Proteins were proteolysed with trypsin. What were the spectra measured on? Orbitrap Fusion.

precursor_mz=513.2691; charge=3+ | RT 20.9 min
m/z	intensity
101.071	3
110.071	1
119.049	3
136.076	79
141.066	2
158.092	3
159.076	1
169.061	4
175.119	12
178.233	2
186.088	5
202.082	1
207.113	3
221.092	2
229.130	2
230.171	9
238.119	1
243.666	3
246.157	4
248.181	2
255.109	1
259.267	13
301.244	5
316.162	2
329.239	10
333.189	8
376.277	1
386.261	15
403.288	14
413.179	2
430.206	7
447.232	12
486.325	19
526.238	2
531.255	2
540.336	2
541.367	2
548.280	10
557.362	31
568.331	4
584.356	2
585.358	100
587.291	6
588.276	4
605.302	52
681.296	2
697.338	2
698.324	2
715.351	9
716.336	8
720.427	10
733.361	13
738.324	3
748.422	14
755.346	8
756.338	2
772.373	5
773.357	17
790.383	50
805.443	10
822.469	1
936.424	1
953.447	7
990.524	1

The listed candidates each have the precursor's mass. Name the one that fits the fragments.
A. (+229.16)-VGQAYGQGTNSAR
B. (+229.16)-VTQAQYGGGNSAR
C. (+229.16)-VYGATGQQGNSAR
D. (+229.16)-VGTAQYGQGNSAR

(+229.16)-VGQAYGQGTNSAR, listed as A. Matching the b and y ions to the spectrum gives 15 for A, 5 for B, 5 for C and 6 for D.

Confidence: 0.99
Peak assignments: imm Q = 101.07, imm Y = 136.08, int. GT-H2O = 141.07, y1-NH3 = 158.09, int. GT = 159.08, y1 = 175.12, int. GQ = 186.09, int. NS = 202.08, int. YG = 221.09, y2-NH3 = 229.13, tag ion = 230.17, y2 = 246.16, a1 = 301.24, y3-NH3 = 316.16, b1 = 329.24, y3 = 333.19, b2 = 386.26, y4-NH3 = 430.21, y4 = 447.23, a3 = 486.33, y5-NH3 = 531.26, y5 = 548.28, a4 = 557.36, b4-NH3 = 568.33, b4 = 585.36, y6-H2O = 587.29, y6-NH3 = 588.28, y6 = 605.30, y7-H2O = 715.35, y7-NH3 = 716.34, a5 = 720.43, y7 = 733.36, b5 = 748.42, y8-H2O = 772.37, y8-NH3 = 773.36, y8 = 790.38, b6 = 805.44, y9-NH3 = 936.42, y9 = 953.45, b8 = 990.52